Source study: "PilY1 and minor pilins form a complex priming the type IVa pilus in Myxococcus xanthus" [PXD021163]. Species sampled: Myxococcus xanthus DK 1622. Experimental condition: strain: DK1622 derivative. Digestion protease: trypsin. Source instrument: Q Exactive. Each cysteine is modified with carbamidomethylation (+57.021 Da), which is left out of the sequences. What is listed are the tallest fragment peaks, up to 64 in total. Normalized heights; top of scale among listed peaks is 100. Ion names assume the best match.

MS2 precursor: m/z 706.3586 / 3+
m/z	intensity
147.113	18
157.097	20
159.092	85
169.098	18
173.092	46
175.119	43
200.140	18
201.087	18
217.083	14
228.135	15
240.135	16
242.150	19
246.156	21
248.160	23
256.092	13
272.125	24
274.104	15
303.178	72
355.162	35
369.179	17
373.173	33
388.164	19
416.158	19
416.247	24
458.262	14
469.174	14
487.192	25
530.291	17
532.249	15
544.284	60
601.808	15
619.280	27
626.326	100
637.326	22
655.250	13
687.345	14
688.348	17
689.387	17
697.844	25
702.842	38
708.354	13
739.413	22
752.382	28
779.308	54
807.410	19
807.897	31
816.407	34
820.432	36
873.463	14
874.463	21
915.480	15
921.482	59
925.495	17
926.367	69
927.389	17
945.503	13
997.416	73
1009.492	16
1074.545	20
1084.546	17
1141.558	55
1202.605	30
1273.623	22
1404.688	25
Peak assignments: y1 147.113, b2 157.097, y2 248.160, int. GDT-H2O 256.092, b3 272.125, int. GDT 274.104, b4-H2O 355.162, b4 373.173, y4 416.247, y5 530.291, y12 2+ 601.808, y13 2+ 637.326, y14 2+ 702.842, y15 2+ 752.382, y16-H2O 2+ 807.410, y16-NH3 2+ 807.897, y16 2+ 816.407, y8 874.463, y9 945.503, y20 2+ 1009.492, y10 1074.545, y12 1202.605, y13 1273.623, y14 1404.688
Possible sequences:
* VGDTIQVMAGAEASEKNPATK: 0.99
Modifications: none; Precursor mass error: +3.3 ppm; Bonds covered: 16 of 20; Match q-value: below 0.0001; Precursor neutral mass: 2116.054 Da